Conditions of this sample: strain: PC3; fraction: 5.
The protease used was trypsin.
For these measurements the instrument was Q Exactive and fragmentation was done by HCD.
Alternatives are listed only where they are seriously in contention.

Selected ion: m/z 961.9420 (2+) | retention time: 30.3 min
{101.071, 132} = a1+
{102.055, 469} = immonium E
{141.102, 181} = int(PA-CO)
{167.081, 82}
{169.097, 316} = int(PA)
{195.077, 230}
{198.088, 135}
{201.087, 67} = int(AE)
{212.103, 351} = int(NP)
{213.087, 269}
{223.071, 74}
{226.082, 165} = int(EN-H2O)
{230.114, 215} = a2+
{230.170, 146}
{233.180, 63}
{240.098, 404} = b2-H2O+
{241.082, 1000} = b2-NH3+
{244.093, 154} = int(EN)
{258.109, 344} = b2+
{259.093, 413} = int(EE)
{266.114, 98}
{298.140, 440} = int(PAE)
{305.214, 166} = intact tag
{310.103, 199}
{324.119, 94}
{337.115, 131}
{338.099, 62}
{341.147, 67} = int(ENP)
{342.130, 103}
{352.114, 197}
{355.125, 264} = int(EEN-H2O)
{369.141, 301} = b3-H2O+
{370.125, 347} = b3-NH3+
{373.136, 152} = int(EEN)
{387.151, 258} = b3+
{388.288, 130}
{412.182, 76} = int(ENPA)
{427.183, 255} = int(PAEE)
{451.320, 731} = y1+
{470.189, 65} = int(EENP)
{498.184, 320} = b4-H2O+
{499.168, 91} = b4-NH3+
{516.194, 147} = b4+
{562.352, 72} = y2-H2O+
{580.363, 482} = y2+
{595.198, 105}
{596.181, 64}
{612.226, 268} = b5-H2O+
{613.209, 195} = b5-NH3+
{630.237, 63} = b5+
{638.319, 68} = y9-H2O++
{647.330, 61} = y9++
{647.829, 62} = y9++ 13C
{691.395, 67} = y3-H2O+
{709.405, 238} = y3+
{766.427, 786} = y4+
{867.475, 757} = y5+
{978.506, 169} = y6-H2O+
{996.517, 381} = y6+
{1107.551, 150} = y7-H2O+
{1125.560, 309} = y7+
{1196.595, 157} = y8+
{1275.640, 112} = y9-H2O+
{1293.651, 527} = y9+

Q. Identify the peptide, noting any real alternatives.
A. QEEENPAEETGEEK[+304.2071]
Match probability: 99%

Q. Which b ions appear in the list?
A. b2, b3, b4 and b5.

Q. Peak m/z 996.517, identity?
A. Peak m/z 996.517 -> y6+: the last 6 residues (ETGEEK), charge 1+.